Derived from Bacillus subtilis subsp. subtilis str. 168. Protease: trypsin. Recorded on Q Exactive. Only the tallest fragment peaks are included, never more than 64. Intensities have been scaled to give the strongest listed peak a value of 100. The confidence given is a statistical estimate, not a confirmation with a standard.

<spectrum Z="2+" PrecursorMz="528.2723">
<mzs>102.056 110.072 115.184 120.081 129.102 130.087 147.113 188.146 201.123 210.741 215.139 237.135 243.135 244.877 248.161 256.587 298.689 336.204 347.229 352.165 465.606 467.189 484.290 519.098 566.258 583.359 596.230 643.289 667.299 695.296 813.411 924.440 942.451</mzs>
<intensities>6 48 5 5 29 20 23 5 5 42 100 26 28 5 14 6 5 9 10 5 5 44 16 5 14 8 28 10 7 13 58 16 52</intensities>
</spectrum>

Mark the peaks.
m/z 147.113: y1 +K
m/z 248.161: y2 +T
m/z 347.229: y3 +V
m/z 484.290: y4 +H
m/z 583.359: y5 +V
m/z 813.411: y7 +DD
m/z 942.451: y8 +E
m/z 243.135: b2 +IE
m/z 129.102: y1-H2O
m/z 130.087: y1-NH3
m/z 924.440: y8-H2O
m/z 215.139: a2
m/z 201.123: int. VT
m/z 237.135: int. VH
m/z 336.204: int. VHV
m/z 352.165: int. DVH
m/z 467.189: int. DDVH
m/z 102.056: imm E
m/z 110.072: imm H

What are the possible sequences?
IEDDVHVTK
Estimated confidence: near certain

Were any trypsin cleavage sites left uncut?
None were missed.